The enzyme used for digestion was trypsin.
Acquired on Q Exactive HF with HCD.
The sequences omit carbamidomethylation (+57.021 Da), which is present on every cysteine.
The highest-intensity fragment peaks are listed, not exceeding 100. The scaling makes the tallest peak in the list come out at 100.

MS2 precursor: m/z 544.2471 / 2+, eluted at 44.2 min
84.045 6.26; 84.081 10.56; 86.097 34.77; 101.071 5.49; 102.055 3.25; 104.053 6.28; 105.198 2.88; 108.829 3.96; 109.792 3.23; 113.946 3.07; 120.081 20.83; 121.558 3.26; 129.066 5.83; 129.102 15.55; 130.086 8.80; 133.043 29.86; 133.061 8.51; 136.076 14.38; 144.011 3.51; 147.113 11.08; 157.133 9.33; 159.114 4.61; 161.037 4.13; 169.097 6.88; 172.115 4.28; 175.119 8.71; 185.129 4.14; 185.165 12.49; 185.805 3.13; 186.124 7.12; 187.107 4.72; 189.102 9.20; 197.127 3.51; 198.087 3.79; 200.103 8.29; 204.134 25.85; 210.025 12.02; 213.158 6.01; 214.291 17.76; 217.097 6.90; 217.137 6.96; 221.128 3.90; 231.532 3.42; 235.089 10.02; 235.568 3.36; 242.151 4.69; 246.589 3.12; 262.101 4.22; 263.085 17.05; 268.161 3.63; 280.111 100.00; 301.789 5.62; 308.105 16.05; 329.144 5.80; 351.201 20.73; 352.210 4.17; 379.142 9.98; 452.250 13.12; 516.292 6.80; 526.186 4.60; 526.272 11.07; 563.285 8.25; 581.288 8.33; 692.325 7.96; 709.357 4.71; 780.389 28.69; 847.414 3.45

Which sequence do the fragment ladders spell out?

The neutral mass of the precursor (m/z 544.2471, 2+) is 1086.480 Da.

y series, C-terminal residue first, counted from water plus a proton (19.018):
y1 147.113: +128.095 = K
y2 204.134: +57.021 = G
y3 351.201: +147.067 = F
y4 452.250: +101.049 = T
y5 581.288: +129.038 = E
y6 709.357: +128.069 = Q
y7 780.389: +71.032 = A
MH+ - last y ion: 307.10 = possibly C(+57.02) + F (order not shown)

For the b series, read from the N-terminus and start from a proton (1.007):
b2 308.105: +307.098 = possibly C(+57.02) + F (order not shown)
b3 379.142: +71.037 = A

Together the steps give (307.098 Da)AQETFGK, with each open stretch written as its mass.

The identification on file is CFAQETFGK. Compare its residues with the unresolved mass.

307.098 = C(cam)F (calculated 307.099)
Whole peptide: calculated 1086.480 Da, measured 1086.480.

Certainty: 99%
Identified fragments: 147.113 [y1], 204.134 [y2], 351.201 [y3], 452.250 [y4], 581.288 [y5], 709.357 [y6], 780.389 [y7], 308.105 [b2], 379.142 [b3], 129.102 [y1-H2O], 130.086 [y1-NH3], 186.124 [y2-H2O], 187.107 [y2-NH3], 563.285 [y5-H2O], 692.325 [y6-NH3], 133.043 [a1], 280.111 [a2], 200.103 [int(AQ)], 329.144 [int(AQE)], 84.045 [immonium E-H2O], 84.081 [immonium K-NH3], 101.071 [immonium Q], 102.055 [immonium E], 120.081 [immonium F]